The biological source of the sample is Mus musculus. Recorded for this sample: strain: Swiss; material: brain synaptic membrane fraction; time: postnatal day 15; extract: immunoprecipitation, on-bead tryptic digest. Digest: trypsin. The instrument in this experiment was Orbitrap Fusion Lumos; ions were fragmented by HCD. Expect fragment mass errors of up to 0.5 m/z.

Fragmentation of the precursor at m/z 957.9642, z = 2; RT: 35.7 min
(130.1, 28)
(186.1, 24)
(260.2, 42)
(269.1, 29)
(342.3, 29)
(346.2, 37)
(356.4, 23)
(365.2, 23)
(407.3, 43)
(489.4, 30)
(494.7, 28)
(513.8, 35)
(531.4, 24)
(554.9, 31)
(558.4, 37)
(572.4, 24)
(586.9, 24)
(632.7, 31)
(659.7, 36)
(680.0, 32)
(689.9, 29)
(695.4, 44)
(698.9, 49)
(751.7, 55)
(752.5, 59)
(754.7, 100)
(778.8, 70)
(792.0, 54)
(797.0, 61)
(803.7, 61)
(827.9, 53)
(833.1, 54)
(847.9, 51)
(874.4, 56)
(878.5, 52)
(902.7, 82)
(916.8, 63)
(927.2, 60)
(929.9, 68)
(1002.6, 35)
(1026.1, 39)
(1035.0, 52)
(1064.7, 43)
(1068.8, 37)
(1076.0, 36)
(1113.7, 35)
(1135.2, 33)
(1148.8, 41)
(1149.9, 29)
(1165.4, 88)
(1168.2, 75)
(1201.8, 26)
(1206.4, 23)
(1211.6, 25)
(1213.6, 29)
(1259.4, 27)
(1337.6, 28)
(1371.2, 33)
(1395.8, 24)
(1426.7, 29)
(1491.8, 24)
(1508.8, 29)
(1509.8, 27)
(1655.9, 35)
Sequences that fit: {"NVQASRQESYTEDFIK": 0.99}
Formula: C82H127N23O30 | Calculated mass: 1913.9119 Da | Error: +1.0 ppm | Matched intensity: 15% | Cleavages seen: 6 of 15 | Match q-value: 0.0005 | Protein match: Small ribosomal subunit protein uS9m (Mrps9, Q9D7N3) | Protein positions: 60-75 | Protein's organism: Mus musculus | Observed mass: 1913.914 Da | Order taken from the database: N1-Q3, A4-R6, Q7-E8, S9-Y10, T11-D13, I15-K16
Ions assigned: y1-NH3 (130.1), a2 (186.1), y2 (260.2), b3 (342.3), y3 (407.3), y6 (752.5), y8 (1002.6), y10 (1259.4), b13-NH3 (1491.8), b13 (1508.8), b13 isotope (1509.8), b14 (1655.9)